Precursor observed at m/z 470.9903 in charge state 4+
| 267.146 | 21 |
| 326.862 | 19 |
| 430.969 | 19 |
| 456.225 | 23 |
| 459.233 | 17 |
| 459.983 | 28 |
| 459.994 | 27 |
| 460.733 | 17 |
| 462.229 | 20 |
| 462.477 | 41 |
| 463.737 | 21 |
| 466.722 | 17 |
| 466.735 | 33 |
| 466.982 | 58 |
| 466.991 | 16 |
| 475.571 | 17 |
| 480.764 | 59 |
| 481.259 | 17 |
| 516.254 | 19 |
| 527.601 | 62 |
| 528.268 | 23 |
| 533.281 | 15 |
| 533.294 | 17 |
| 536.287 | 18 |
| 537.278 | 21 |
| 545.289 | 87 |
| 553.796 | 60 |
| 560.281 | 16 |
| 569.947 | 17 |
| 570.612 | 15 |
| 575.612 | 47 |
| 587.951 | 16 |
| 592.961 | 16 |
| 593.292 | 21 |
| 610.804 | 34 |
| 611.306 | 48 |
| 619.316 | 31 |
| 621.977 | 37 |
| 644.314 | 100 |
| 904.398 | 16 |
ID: SGRGTGQMEGRFTGQRR (prob. 90%)
Mods: none | Share of listed intensity explained: 52% | Bonds covered: 6 of 16 | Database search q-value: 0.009 | Protein match: Ras GTPase-activating protein-binding protein 2 (G3bp2, P97379) | Residues: 466-482 | Protein's organism: Mus musculus
Peak assignments: 553.796: y9²⁺ | 619.316: y10²⁺ | 527.601: y14³⁺ | 459.233: b5 | 516.254: b6 | 644.314: b7 | 904.398: b9 | 480.764: y8-NH3²⁺ | 545.289: y9-NH3²⁺ | 610.804: y10-NH3²⁺ | 466.735: p-NH3⁴⁺ | 466.982: p-NH3⁴⁺ iso1 | 611.306: y10-NH3²⁺ iso1

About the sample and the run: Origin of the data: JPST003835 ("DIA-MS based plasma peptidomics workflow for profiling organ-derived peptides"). Derived from Mus musculus. The sample: material: liver; extract: endogenous peptide extract. There was no protease digestion in this experiment. Tandem mass spectra were obtained on timsTOF HT.